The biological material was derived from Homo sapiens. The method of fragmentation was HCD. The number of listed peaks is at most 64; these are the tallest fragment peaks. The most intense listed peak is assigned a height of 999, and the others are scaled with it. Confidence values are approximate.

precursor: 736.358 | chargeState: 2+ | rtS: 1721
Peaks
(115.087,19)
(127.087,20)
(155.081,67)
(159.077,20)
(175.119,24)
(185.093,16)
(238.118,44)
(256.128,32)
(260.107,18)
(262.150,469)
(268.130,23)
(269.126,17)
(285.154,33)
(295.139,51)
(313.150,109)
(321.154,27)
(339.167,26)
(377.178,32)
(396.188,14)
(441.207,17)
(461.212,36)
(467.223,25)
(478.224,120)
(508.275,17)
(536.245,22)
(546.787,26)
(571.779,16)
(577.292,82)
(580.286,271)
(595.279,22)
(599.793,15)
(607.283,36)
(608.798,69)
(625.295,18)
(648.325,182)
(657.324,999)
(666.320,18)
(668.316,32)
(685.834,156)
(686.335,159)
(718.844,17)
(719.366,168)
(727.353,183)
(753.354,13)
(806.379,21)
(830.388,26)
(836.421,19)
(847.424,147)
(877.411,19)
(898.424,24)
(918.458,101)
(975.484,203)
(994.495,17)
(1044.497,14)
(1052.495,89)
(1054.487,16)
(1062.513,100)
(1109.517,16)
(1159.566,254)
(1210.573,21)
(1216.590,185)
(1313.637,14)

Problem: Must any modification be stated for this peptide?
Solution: No.

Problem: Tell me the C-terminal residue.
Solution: Arginine, symbol R.

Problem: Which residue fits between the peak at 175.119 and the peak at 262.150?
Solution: Delta = 87.031; match: serine (S) (residue mass 87.032).

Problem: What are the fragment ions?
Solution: 175.119 (y1), 262.150 (y2), 377.178 (y3), 478.224 (y4), 577.292 (y5), 648.325 (y6), 719.366 (y7), 847.424 (y8), 918.458 (y9), 975.484 (y10), 1062.513 (y11), 1159.566 (y12), 580.286 (y12^2+), 1216.590 (y13), 608.798 (y13^2+), 1313.637 (y14), 657.324 (y14^2+), 685.834 (y15^2+), 159.077 (b2), 256.128 (b3), 313.150 (b4), 625.295 (b8), 753.354 (b9), 994.495 (b12), 1210.573 (b14), 1044.497 (y11-18), 571.779 (y12-17^2+), 599.793 (y13-18^2+), 238.118 (b3-18), 295.139 (b4-18), 536.245 (b7-18), 607.283 (b8-18), 806.379 (b10-18), 877.411 (b11-18), 285.154 (a4), 727.353 (parent-18^2+), 127.087 (int(GP-28)), 155.081 (int(GP)), 185.093 (int(PS)), 339.167 (int(PGPS)), 396.188 (int(PGPSG)), 441.207 (int(PSGAQ)), 467.223 (int(PGPSGA)), 686.335 (y15^2+ isotope)

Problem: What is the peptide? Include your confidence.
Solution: TGPGPSGAQAAVTDSR (prob. 0.99)

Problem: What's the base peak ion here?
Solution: The ion y14^2+ gives the peak at m/z 657.324; it corresponds to the last 14 residues (PGPSGAQAAVTDSR), charge 2+.

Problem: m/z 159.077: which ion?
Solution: m/z 159.077 is identified as b2, representing the first 2 residues (TG), charge 1+.